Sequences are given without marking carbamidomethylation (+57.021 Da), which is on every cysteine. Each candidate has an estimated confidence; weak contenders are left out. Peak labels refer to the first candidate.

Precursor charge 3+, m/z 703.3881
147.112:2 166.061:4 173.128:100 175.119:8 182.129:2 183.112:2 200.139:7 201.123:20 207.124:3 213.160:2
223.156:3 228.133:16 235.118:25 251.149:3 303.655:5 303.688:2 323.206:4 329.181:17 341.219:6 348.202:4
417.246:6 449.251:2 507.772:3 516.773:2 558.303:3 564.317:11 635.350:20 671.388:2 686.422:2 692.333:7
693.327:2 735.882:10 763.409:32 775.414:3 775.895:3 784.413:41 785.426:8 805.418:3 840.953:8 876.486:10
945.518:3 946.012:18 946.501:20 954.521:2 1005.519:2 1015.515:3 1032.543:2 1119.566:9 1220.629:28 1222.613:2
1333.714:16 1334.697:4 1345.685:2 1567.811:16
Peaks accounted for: 175.119 -> y_1, 417.246 -> y_3, 564.317 -> y_4, 635.350 -> y_5, 763.409 -> y_6, 876.486 -> y_7, 1005.519 -> y_8, 1119.566 -> y_9, 1220.629 -> y_10, 1333.714 -> y_11, 735.882 -> y_12++, 1567.811 -> y_13, 784.413 -> y_13++, 840.953 -> y_14++, 954.521 -> y_16++, 201.123 -> b_2, 329.181 -> b_3, 775.414 -> y_13-H2O++, 775.895 -> y_13-NH3++, 945.518 -> y_16-H2O++, 946.012 -> y_16-NH3++, 183.112 -> b_2-H2O, 173.128 -> a_2, 200.139 -> internal-VQ-CO, 207.124 -> internal-PH-CO, 213.160 -> internal-VI, 223.156 -> internal-HI-CO, 228.133 -> internal-VQ, 235.118 -> internal-PH, 251.149 -> internal-HI, 341.219 -> internal-QVI, 348.202 -> internal-IPH, 449.251 -> internal-PHIT, 692.333 -> internal-PHITNE
Putative peptide: TVQVIPHITNEIQAFIER
Match confidence: 99%
Elemental formula: C95H154N26O28 | Error: -0.1 ppm | Explained intensity: 86% | Bond coverage: 15 of 17 | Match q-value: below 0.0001 | Observed mass: 2107.142 Da

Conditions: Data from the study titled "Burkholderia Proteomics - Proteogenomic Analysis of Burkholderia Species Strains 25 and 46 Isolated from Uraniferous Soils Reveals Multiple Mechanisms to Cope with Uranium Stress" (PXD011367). The sample was prepared from Burkholderia sp. H5.7(2011). Conditions of this sample: strain: SRS-46; genome: SAMN08567954; material: cells; treatment: uranyl nitrate; dose: 1000 µM uranium; time: 1 day; medium: 4 M medium with 0.04% yeast extract. The peptides come from proteins digested with trypsin. Run on Q Exactive.